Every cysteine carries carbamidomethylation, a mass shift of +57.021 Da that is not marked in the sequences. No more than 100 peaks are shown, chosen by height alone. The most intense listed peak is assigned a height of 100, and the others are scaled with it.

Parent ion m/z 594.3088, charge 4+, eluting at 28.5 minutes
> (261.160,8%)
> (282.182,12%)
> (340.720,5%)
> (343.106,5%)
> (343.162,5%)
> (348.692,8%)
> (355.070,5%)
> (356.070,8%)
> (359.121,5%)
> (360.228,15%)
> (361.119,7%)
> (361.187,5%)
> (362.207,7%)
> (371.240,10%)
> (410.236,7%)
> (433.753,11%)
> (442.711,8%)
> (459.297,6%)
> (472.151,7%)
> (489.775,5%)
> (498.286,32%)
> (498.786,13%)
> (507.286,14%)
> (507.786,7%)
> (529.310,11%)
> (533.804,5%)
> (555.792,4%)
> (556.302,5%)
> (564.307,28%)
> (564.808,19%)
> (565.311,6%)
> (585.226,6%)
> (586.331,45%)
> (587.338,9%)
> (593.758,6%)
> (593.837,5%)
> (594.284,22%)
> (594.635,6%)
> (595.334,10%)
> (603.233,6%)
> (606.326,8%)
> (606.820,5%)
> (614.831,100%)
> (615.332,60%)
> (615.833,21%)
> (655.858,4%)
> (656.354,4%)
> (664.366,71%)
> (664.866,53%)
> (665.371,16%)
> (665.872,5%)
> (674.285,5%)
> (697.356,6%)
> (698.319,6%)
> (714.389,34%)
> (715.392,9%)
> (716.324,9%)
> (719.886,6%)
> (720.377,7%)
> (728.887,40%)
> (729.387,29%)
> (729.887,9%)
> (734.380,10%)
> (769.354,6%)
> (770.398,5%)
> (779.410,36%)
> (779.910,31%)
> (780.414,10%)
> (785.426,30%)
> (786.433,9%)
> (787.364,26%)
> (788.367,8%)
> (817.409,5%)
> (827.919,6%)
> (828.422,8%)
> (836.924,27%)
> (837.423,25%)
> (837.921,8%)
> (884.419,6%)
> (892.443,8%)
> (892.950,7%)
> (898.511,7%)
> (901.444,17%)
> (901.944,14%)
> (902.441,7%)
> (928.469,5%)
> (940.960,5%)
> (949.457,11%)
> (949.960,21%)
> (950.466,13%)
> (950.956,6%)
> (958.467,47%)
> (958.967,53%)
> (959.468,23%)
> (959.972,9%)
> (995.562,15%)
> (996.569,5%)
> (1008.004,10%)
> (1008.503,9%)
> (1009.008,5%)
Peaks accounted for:
261.160,int LF
340.720,y5 2+
343.162,int VNE
359.121,int NED
360.228,b3
361.187,int FVN
433.753,y7 2+
459.297,b4
498.286,y8-H2O 2+
498.786,y8-H2O 2+ M+1
507.286,y8 2+
507.786,y8 2+ M+1
555.792,y9-NH3 2+
564.307,y9 2+
564.808,y9 2+ M+1
565.311,y9 2+ M+2
614.831,y10 2+
615.332,y10 2+ M+1
615.833,y10 2+ M+2
655.858,y11-NH3 2+
656.354,y11-NH3 2+ M+1
664.366,y11 2+
664.866,y11 2+ M+1
665.371,y11 2+ M+2
665.872,y11 2+ M+3
719.886,y12-H2O 2+
720.377,y12-NH3 2+
728.887,y12 2+
729.387,y12 2+ M+1
729.887,y12 2+ M+2
770.398,y13-H2O 2+
779.410,y13 2+
779.910,y13 2+ M+1
780.414,y13 2+ M+2
817.409,b7
827.919,y14-H2O 2+
828.422,y14-H2O 2+ M+1
836.924,y14 2+
837.423,y14 2+ M+1
837.921,y14 2+ M+2
892.443,y15-H2O 2+
892.950,y15-H2O 2+ M+1
901.444,y15 2+
901.944,y15 2+ M+1
902.441,y15 2+ M+2
949.457,y16-H2O 2+
949.960,y16-NH3 2+
950.466,y16-NH3 2+ M+1
958.467,y16 2+
958.967,y16 2+ M+1
959.468,y16 2+ M+2
959.972,y16 2+ M+3
995.562,y8-H2O
996.569,y8-H2O M+1
1008.004,y17 2+
1008.503,y17 2+ M+1
1009.008,y17 2+ M+2
Putative IDs:
1. VLFVNEDTEVTNFGEHLVRR - 99%
Modifications: none | Precursor mass error: -0.7 ppm | Bonds covered: 12 of 19 | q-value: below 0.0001 | Source protein: 2-oxoisovalerate dehydrogenase complex, E1 component, beta subunit (MXAN_4565, Q1D3P0) | Residues: 280-299 | Order not fixed by the main ion series: V1-F3, G14-E15, H16-R20
Likely interfering peptide: ECAELLAPLAQGGTPVR, charge 3, m/z 594.65; its peaks: b3 361.119, y3 371.240, y5 529.310, y6 586.331, y7 714.389, b6 716.324, y8 785.426, b7 787.364, b8 884.419, y9 898.511

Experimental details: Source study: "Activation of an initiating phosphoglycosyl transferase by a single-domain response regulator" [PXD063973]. The sample material stems from Myxococcus xanthus DK 1622. Sample conditions: strain: DK1622 background; material: cells. The digesting enzyme was trypsin. Fragmentation was carried out by HCD, with Orbitrap Exploris 480 as the instrument.